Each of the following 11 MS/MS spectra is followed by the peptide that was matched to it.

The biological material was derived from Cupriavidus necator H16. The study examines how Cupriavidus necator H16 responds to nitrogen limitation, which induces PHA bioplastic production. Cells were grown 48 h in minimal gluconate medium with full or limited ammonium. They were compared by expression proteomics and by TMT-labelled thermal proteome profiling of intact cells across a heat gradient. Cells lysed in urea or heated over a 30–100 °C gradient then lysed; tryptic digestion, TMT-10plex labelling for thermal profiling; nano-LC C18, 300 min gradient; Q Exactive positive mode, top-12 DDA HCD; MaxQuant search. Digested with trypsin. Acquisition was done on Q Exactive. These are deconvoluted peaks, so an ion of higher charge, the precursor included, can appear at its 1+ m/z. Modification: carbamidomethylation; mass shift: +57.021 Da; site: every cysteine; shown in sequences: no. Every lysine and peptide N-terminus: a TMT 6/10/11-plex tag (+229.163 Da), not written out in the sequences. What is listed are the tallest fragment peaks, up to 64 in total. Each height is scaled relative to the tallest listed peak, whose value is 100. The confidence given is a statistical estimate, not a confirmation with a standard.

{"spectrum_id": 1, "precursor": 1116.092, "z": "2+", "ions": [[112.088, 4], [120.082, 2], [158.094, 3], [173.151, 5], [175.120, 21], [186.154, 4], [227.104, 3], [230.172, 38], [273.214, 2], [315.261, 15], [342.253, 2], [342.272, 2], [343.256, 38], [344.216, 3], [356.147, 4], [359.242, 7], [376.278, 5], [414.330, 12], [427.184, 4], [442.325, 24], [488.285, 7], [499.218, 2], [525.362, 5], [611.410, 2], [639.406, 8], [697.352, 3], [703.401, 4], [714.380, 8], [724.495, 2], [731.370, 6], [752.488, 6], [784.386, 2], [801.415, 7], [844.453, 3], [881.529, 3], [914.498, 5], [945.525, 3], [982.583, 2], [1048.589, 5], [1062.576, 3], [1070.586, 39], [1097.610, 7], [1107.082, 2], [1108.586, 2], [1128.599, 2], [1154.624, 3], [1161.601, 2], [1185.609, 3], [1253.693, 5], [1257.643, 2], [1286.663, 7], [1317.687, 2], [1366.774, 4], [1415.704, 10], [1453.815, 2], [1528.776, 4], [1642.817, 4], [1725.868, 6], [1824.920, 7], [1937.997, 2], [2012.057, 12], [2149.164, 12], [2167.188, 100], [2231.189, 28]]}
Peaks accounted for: 175.120 [y1]; 359.242 [y3]; 488.285 [y4]; 714.380 [y6]; 801.415 [y7]; 914.498 [y8]; 1070.586 [y10]; 1185.609 [y11]; 1286.663 [y12]; 1415.704 [y13]; 1528.776 [y14]; 1642.817 [y15]; 343.256 [b1]; 442.325 [b2]; 703.401 [b4]; 945.525 [b6]; 1161.601 [b8]; 1317.687 [b10]; 158.094 [y1-NH3]; 697.352 [y6-NH3]; 784.386 [y7-NH3]; 525.362 [b3-CH4SO]; 639.406 [b4-CH4SO]; 752.488 [b5-CH4SO]; 881.529 [b6-CH4SO]; 982.583 [b7-CH4SO]; 1097.610 [b8-CH4SO]; 1154.624 [b9-CH4SO]; 1253.693 [b10-CH4SO]; 1366.774 [b11-CH4SO]; 1453.815 [b12-CH4SO]; 1725.868 [b14-H2O]; 315.261 [a1]; 414.330 [a2]; 1107.082 [parent-H2O++]; 2231.189 [parent]; 227.104 [internal PE]; 356.147 [internal PEE]; 427.184 [internal PEEA]; 112.088 [immonium R-NH3]; 230.172 [tag ion]
Candidate: LVM(+15.99)NIETDGVISPEEAIR
Estimated confidence: high
Matched intensity: 66%
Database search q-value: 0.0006
Protein: DNA-directed RNA polymerase subunit alpha (rpoA, Q0K645)
Neutral mass: 2230.169 Da

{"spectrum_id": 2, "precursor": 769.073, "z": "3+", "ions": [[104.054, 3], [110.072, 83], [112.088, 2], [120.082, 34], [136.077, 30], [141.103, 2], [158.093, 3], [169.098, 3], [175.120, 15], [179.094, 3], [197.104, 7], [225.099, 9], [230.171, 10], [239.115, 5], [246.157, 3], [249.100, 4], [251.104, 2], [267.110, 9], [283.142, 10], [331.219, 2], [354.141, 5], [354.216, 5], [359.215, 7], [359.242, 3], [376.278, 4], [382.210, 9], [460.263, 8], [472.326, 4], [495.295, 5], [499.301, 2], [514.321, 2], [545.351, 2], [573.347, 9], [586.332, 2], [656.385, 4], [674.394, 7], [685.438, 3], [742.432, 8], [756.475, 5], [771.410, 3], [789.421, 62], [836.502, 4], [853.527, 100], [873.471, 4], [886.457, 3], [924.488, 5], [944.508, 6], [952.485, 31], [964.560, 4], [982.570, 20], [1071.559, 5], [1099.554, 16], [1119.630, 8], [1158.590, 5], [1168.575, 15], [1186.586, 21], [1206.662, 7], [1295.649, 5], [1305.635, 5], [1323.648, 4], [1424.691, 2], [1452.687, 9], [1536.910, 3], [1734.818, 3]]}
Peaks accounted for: 175.120 [y1]; 246.157 [y2]; 359.242 [y3]; 472.326 [y4]; 685.438 [y6]; 756.475 [y7]; 853.527 [y8]; 982.570 [y9]; 1119.630 [y10]; 1206.662 [y11]; 359.215 [b1]; 460.263 [b2]; 573.347 [b3]; 674.394 [b4]; 789.421 [b5]; 952.485 [b6]; 1099.554 [b7]; 1186.586 [b8]; 1323.648 [b9]; 1452.687 [b10]; 1734.818 [b13]; 158.093 [y1-NH3]; 836.502 [y8-NH3]; 964.560 [y9-H2O]; 656.385 [b4-H2O]; 771.410 [b5-H2O]; 1168.575 [b8-H2O]; 1305.635 [b9-H2O]; 331.219 [a1]; 545.351 [a3]; 924.488 [a6]; 1071.559 [a7]; 1158.590 [a8]; 1295.649 [a9]; 1424.691 [a10]; 141.103 [internal PA-CO]; 169.098 [internal PA]; 197.104 [internal SH-CO]; 225.099 [internal SH]; 239.115 [internal HE-CO]; 249.100 [internal HE-H2O]; 267.110 [internal HE]; 283.142 [internal PAN]; 354.141 [internal SHE]; 382.210 [internal PANV]; 495.295 [internal PANVL]; 110.072 [immonium H]; 112.088 [immonium R-NH3]; 120.082 [immonium F]; 136.077 [immonium Y]; 230.171 [tag ion]
Candidate: ETLTDYFSHEPANVLLAR
Estimated confidence: high
Matched intensity: 93%
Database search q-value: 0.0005
Neutral mass: 2304.197 Da

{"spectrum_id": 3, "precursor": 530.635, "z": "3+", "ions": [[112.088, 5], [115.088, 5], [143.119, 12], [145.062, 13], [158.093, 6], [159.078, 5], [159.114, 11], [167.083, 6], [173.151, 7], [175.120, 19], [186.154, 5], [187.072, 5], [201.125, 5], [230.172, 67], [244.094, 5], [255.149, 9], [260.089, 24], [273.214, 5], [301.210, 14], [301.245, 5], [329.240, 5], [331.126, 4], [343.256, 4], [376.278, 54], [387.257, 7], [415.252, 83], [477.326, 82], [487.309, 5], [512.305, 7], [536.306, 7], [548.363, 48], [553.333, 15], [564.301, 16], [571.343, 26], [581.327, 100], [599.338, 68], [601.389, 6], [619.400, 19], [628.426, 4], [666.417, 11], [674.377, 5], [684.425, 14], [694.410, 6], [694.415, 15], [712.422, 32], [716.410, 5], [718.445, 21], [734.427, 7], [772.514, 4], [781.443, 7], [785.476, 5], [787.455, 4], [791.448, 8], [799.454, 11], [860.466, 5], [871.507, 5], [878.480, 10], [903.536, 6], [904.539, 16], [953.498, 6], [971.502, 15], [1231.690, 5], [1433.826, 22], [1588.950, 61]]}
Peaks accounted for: 376.278 [y1]; 477.326 [y2]; 548.363 [y3]; 619.400 [y4]; 734.427 [y5]; 791.448 [y6]; 878.480 [y7]; 301.210 [b1]; 415.252 [b2]; 512.305 [b3]; 599.338 [b4]; 712.422 [b5]; 799.454 [b6]; 971.502 [b8]; 601.389 [y4-H2O]; 716.410 [y5-H2O]; 860.466 [y7-H2O]; 581.327 [b4-H2O]; 694.410 [b5-H2O]; 781.443 [b6-H2O]; 953.498 [b8-H2O]; 273.214 [a1]; 387.257 [a2]; 571.343 [a4]; 684.425 [a5]; 145.062 [internal SG]; 159.078 [internal DA-CO]; 187.072 [internal DA]; 201.125 [internal SL]; 244.094 [internal GDA]; 260.089 [internal SGD]; 331.126 [internal SGDA]; 230.172 [tag ion]
Candidate: ANPSLSGDAATK
Estimated confidence: high
Matched intensity: 70%
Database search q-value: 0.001
Protein: DUF3300 domain-containing protein (H16_B2076, Q0JZG6)
Neutral mass: 1588.883 Da

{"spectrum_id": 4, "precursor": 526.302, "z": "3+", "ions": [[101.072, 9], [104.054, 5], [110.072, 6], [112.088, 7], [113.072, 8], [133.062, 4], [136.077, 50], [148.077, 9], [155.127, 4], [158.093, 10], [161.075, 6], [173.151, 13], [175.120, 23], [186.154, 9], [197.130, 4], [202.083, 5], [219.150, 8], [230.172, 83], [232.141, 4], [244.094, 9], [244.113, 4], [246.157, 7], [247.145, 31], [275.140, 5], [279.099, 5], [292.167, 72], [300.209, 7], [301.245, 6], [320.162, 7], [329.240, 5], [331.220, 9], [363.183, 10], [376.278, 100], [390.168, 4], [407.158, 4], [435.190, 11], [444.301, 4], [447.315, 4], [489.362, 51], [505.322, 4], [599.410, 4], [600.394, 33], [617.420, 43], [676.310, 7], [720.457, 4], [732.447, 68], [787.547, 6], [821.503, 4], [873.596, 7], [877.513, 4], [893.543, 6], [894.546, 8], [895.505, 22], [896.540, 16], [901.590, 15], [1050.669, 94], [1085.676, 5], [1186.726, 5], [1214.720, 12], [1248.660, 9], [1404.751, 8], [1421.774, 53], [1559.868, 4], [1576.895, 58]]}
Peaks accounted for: 175.120 [y1]; 232.141 [y2]; 363.183 [y3]; 676.310 [y6]; 1248.660 [y9]; 329.240 [b1]; 787.547 [b3]; 901.590 [b4]; 1085.676 [b6]; 1214.720 [b7]; 158.093 [y1-NH3]; 301.245 [a1]; 873.596 [a4]; 1186.726 [a7]; 1576.895 [parent]; 104.054 [immonium M]; 112.088 [immonium R-NH3]; 230.172 [tag ion]
Candidate: VTKNPSEMGR
Estimated confidence: fairly high
Matched intensity: 25%
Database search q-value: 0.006
Protein: Succinate--CoA ligase [ADP-forming] subunit alpha (sucD, Q0KE74)
Neutral mass: 1575.884 Da

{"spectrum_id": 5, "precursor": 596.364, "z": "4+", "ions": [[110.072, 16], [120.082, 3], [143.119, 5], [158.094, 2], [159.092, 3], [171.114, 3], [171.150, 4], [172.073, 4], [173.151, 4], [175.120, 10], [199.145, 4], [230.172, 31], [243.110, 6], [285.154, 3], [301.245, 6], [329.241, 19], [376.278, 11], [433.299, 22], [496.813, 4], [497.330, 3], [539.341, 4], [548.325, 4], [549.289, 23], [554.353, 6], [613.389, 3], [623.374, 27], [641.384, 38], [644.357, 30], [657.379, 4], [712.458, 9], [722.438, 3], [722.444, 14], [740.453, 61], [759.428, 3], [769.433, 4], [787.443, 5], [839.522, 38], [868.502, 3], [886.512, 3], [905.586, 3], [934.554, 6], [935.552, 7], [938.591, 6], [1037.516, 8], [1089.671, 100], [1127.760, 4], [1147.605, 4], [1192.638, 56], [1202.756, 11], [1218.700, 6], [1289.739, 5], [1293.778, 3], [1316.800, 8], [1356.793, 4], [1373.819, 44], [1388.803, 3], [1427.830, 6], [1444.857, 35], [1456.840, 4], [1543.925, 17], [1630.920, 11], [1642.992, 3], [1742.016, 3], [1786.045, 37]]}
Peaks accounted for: 376.278 [y1]; 433.299 [y2]; 548.325 [y3]; 905.586 [y4]; 496.813 [y5++]; 1089.671 [y6]; 1202.756 [y7]; 1316.800 [y8]; 1373.819 [y9]; 1444.857 [y10]; 1543.925 [y11]; 1642.992 [y12]; 329.241 [b1]; 497.330 [b3]; 554.353 [b4]; 641.384 [b5]; 740.453 [b6]; 839.522 [b7]; 938.591 [b8]; 1293.778 [b12]; 1356.793 [y9-NH3]; 1427.830 [y10-NH3]; 934.554 [y15-H2O++]; 623.374 [b5-H2O]; 722.438 [b6-H2O]; 301.245 [a1]; 613.389 [a5]; 712.458 [a6]; 143.119 [internal VA-CO]; 171.114 [internal VA]; 171.150 [internal VV-CO]; 172.073 [internal GN]; 199.145 [internal VV]; 243.110 [internal AGN]; 657.379 [internal PSKD]; 230.172 [tag ion]
Candidate: VPAGSVVVAGNLPSKDGK
Estimated confidence: high
Matched intensity: 67%
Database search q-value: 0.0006
Protein: 2,3,4,5-tetrahydropyridine-2,6-dicarboxylate N-succinyltransferase (dapD, Q0KA05)
Neutral mass: 2381.427 Da

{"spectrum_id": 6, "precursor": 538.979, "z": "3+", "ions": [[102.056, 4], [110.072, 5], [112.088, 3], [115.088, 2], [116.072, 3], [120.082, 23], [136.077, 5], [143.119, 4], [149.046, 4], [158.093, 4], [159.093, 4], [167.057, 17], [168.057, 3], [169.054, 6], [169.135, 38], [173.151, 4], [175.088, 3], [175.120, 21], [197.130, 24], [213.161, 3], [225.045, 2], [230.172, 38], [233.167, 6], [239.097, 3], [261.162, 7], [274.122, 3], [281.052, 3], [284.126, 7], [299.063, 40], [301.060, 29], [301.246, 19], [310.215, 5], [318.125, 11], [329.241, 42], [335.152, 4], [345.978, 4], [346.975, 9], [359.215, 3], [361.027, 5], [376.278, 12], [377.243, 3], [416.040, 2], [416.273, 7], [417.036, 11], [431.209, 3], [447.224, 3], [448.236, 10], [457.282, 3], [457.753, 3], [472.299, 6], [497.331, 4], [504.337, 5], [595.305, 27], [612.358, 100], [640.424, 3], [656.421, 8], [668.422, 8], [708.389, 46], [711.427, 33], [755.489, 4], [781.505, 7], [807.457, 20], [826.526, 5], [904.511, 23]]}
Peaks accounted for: 175.120 [y1]; 335.152 [y2]; 448.236 [y3]; 595.305 [y4]; 708.389 [y5]; 807.457 [y6]; 904.511 [y7]; 329.241 [b1]; 497.331 [b3]; 612.358 [b4]; 711.427 [b5]; 158.093 [y1-NH3]; 318.125 [y2-NH3]; 431.209 [y3-NH3]; 301.246 [a1]; 169.135 [internal VP-CO]; 197.130 [internal VP]; 213.161 [internal VL]; 233.167 [internal LF-CO]; 261.162 [internal LF]; 274.122 [internal LC]; 284.126 [internal PAD]; 310.215 [internal PVL]; 457.282 [internal PVLF]; 112.088 [immonium R-NH3]; 120.082 [immonium F]; 230.172 [tag ion]
Candidate: VPADVPVLFLCR
Estimated confidence: high
Matched intensity: 68%
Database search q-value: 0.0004
Protein: Rhodanese-like domain-containing protein (H16_A2336, Q0K989)
Neutral mass: 1613.915 Da

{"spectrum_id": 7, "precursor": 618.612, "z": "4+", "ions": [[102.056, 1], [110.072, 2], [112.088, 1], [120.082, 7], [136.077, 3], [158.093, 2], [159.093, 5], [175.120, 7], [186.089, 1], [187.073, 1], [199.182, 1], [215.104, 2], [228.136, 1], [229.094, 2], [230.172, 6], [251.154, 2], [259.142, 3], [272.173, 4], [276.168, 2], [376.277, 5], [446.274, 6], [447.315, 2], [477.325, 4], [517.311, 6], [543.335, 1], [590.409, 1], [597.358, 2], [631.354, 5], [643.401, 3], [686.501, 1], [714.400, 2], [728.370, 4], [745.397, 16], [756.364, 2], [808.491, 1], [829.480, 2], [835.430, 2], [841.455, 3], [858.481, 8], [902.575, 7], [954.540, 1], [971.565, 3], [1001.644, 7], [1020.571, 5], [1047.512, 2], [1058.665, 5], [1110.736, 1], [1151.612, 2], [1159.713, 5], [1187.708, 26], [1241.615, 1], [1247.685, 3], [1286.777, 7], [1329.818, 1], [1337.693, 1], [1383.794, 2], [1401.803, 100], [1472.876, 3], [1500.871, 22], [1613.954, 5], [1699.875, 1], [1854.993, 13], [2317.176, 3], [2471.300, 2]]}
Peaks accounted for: 175.120 [y1]; 276.168 [y2]; 446.274 [y4]; 517.311 [y5]; 631.354 [y6]; 745.397 [y7]; 858.481 [y8]; 971.565 [y9]; 686.501 [b2]; 902.575 [b4]; 1001.644 [b5]; 1058.665 [b6]; 1187.708 [b7]; 1286.777 [b8]; 1401.803 [b9]; 1500.871 [b10]; 1613.954 [b11]; 158.093 [y1-NH3]; 259.142 [y2-NH3]; 728.370 [y7-NH3]; 841.455 [y8-NH3]; 954.540 [y9-NH3]; 1383.794 [b9-H2O]; 1159.713 [a7]; 1472.876 [a10]; 186.089 [internal NA]; 187.073 [internal GE]; 215.104 [internal VD]; 228.136 [internal IN]; 229.094 [internal NN]; 102.056 [immonium E]; 112.088 [immonium R-NH3]; 230.172 [tag ion]
Candidate: VKSEVGEVDVLINNAGITR
Estimated confidence: high
Matched intensity: 76%
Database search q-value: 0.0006
Protein: Acetoacetyl-CoA reductase (phaB, P14697)
Neutral mass: 2470.419 Da

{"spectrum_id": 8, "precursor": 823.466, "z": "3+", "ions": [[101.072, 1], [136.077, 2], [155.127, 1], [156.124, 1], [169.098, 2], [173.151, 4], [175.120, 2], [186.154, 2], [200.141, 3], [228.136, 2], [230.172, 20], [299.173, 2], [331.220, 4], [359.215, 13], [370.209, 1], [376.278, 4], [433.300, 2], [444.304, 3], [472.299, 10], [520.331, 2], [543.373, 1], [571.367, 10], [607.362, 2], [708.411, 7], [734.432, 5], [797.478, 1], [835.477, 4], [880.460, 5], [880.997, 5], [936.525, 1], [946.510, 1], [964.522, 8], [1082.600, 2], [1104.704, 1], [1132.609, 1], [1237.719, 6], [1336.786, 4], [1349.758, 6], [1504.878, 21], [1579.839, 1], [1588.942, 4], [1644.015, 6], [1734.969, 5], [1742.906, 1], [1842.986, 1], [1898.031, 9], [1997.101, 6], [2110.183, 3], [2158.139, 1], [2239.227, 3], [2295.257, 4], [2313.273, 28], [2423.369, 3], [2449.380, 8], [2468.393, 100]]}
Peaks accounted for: 376.278 [y1]; 433.300 [y2]; 520.331 [y3]; 607.362 [y4]; 708.411 [y5]; 880.460 [y7]; 1237.719 [y8]; 1336.786 [y9]; 1504.878 [y11]; 1734.969 [y13]; 1898.031 [y14]; 1997.101 [y15]; 2110.183 [y16]; 359.215 [b1]; 472.299 [b2]; 571.367 [b3]; 734.432 [b4]; 835.477 [b5]; 964.522 [b6]; 1132.609 [b8]; 1588.942 [b10]; 880.997 [b12++]; 946.510 [b6-H2O]; 331.220 [a1]; 444.304 [a2]; 543.373 [a3]; 936.525 [a6]; 2468.393 [parent]; 169.098 [internal PA]; 797.478 [internal PAVKGD]; 136.077 [immonium Y]; 230.172 [tag ion]
Candidate: EIVYTEPAVKGDTSSGK
Estimated confidence: high
Matched intensity: 76%
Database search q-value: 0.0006
Protein: Elongation factor P (efp, Q0K8N9)
Neutral mass: 2467.376 Da

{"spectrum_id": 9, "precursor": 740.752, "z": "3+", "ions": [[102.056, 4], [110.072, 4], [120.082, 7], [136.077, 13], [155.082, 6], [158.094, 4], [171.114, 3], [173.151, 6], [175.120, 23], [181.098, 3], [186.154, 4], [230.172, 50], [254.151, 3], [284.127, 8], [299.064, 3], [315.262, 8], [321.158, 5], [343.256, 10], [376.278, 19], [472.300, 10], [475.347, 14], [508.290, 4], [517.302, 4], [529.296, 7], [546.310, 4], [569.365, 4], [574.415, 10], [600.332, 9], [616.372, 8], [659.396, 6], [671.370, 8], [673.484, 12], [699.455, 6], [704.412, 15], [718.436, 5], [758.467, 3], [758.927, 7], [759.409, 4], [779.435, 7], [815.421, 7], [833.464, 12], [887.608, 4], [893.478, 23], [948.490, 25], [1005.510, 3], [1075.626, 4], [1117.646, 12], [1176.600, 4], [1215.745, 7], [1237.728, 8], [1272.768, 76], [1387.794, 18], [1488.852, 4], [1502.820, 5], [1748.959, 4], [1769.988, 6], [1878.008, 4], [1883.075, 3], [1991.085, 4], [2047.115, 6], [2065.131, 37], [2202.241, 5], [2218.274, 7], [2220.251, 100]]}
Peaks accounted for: 175.120 [y1]; 508.290 [y4]; 704.412 [y6]; 1215.745 [y9]; 1272.768 [y10]; 1387.794 [y11]; 1502.820 [y12]; 1748.959 [y14]; 1878.008 [y15]; 343.256 [b1]; 472.300 [b2]; 718.436 [b4]; 833.464 [b5]; 948.490 [b6]; 1005.510 [b7]; 758.927 [b10++]; 1769.988 [b13]; 1883.075 [b14]; 158.094 [y1-NH3]; 321.158 [y2-NH3]; 315.262 [a1]; 2220.251 [parent]; 254.151 [internal PVG]; 569.365 [internal GPGK]; 102.056 [immonium E]; 120.082 [immonium F]; 136.077 [immonium Y]; 230.172 [tag ion]
Candidate: LEFVDDGPGKPVGIYR
Estimated confidence: high
Matched intensity: 60%
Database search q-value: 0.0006
Protein: Haloacid dehalogenase-like hydrolase (H16_A1601, Q0KB88)
Neutral mass: 2219.234 Da

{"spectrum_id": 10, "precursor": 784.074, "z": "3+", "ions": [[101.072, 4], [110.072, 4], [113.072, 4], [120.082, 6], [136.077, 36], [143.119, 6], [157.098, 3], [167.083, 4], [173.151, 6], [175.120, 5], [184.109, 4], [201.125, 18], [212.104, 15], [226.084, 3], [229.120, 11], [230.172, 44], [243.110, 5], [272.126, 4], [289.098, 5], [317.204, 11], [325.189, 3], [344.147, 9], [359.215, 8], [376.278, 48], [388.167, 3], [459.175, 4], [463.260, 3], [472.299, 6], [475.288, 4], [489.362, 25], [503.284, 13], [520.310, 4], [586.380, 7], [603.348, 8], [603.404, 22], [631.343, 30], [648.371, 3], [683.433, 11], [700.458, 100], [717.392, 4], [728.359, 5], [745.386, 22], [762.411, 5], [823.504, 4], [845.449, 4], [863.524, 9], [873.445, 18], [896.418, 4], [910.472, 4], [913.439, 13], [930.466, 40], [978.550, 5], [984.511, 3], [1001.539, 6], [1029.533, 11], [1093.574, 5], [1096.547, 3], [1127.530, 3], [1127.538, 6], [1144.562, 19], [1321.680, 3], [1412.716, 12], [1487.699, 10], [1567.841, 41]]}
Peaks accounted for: 376.278 [y1]; 489.362 [y2]; 603.404 [y3]; 700.458 [y4]; 863.524 [y5]; 978.550 [y6]; 1093.574 [y7]; 1321.680 [y9]; 317.204 [b1]; 503.284 [b2]; 631.343 [b3]; 745.386 [b4]; 873.445 [b5]; 930.466 [b6]; 1029.533 [b7]; 1144.562 [b8]; 1487.699 [b11]; 586.380 [y3-NH3]; 683.433 [y4-NH3]; 728.359 [b4-NH3]; 913.439 [b6-NH3]; 1127.530 [b8-NH3]; 475.288 [a2]; 603.348 [a3]; 717.392 [a4]; 845.449 [a5]; 1001.539 [a7]; 157.098 [internal GV]; 184.109 [internal PN-CO]; 201.125 [internal DL-CO]; 212.104 [internal PN]; 229.120 [internal DL]; 243.110 [internal QN]; 272.126 [internal GVD]; 325.189 [internal PNL]; 344.147 [internal DLD]; 459.175 [internal DLDD]; 101.072 [immonium Q]; 136.077 [immonium Y]; 230.172 [tag ion]
Candidate: SWQNQGVDLDDYPNLK
Estimated confidence: high
Matched intensity: 80%
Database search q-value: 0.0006
Protein: Glutathione S-transferase (H16_A1090, Q0KCP0)
Neutral mass: 2349.200 Da

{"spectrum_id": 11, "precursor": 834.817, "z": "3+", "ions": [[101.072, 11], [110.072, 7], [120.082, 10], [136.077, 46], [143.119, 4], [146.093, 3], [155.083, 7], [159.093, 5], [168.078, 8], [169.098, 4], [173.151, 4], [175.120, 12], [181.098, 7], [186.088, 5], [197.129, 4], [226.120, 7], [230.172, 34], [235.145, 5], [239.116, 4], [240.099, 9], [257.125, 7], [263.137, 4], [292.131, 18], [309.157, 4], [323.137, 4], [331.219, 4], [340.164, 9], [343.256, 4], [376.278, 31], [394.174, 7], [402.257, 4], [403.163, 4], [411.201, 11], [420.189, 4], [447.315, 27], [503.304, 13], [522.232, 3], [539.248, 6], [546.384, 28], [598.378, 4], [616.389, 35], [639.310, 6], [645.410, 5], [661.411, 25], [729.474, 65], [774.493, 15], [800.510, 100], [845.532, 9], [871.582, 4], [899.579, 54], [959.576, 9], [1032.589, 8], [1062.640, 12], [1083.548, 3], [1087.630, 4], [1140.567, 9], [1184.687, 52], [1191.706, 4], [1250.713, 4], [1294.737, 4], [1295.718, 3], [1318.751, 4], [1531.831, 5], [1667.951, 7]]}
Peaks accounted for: 376.278 [y1]; 447.315 [y2]; 546.384 [y3]; 661.411 [y4]; 774.493 [y5]; 845.532 [y6]; 959.576 [y7]; 1087.630 [y9]; 1184.687 [y10]; 331.219 [b1]; 402.257 [b2]; 503.304 [b3]; 616.389 [b4]; 729.474 [b5]; 800.510 [b6]; 899.579 [b7]; 1062.640 [b8]; 1318.751 [b10]; 1294.737 [y11-H2O]; 1295.718 [y11-NH3]; 598.378 [b4-H2O]; 871.582 [a7]; 155.083 [internal PG]; 186.088 [internal AN]; 226.120 [internal QP]; 257.125 [internal QQ]; 292.131 [internal YQ]; 340.164 [internal PGAN]; 411.201 [internal QQPG]; 420.189 [internal YQQ]; 101.072 [immonium Q]; 136.077 [immonium Y]; 230.172 [tag ion]
Candidate: TATLLAVYQQPGANALDVAK
Estimated confidence: high
Matched intensity: 80%
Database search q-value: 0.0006
Protein: Efflux pump membrane transporter (acrB6, Q0K6E6)
Neutral mass: 2501.429 Da